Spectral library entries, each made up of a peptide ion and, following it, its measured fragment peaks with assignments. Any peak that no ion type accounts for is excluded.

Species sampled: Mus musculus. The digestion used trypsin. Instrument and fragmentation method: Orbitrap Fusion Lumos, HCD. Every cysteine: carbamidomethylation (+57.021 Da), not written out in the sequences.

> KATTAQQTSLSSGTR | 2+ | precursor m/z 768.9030
[200.140, 0.26] <b2>,[301.187, 0.19] <b3>,[420.220, 0.15] <y4>
[507.253, 0.35] <y5>,[707.369, 0.50] <y7>,[759.899, 0.79] <precursor-H2O^2+>
[760.398, 1.00] <precursor-NH3^2+>,[808.420, 0.73] <y8>,[936.474, 0.82] <y9>
[1064.537, 0.95] <y10>,[1135.580, 0.76] <y11>,[1236.612, 0.66] <y12>
[1337.664, 0.68] <y13>,[1408.698, 0.54] <y14>
Match confidence: secure, 99%